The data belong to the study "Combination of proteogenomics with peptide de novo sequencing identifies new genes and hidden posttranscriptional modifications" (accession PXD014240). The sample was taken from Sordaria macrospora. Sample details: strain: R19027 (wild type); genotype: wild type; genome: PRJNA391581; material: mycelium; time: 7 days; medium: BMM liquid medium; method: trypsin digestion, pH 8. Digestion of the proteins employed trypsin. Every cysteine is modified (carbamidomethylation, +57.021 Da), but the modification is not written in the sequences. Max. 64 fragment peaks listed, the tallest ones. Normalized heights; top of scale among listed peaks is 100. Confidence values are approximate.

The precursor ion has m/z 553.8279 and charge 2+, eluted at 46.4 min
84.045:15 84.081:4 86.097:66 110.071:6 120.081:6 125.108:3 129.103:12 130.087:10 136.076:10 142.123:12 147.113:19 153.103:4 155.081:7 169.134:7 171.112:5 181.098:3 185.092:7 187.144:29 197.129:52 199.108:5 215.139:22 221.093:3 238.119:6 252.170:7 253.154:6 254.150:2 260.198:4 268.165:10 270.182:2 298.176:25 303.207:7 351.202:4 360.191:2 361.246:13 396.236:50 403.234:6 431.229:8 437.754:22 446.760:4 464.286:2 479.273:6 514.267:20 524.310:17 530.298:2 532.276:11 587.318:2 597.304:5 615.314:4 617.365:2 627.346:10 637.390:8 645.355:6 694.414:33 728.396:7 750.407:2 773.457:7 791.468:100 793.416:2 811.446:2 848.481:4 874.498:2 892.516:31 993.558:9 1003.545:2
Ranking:
1. LTTPGLYTIK 0.99
PTMs: none
Formula: C52H87N11O15
Monoisotopic mass: 1105.6383 Da
Precursor error: +2.7 ppm
Order not shown by the fragments: none
Peak annotations: 84.081 = imm. K-NH3; 86.097 = imm. L/I; 129.103 = y1-H2O; 130.087 = y1-NH3; 136.076 = imm. Y; 147.113 = y1; 155.081 = PG internal; 171.112 = GL internal; 181.098 = TP-H2O internal; 187.144 = a2; 197.129 = b2-H2O; 199.108 = TP internal; 215.139 = b2; 260.198 = y2; 268.165 = PGL internal; 298.176 = b3-H2O; 361.246 = y3; 396.236 = y7^2; 431.229 = PGLY internal; 437.754 = y8-H2O^2; 446.760 = y8^2; 524.310 = y4; 532.276 = PGLYT internal; 637.390 = y5; 694.414 = y6; 728.396 = b7-H2O; 773.457 = y7-H2O; 791.468 = y7; 874.498 = y8-H2O; 892.516 = y8; 993.558 = y9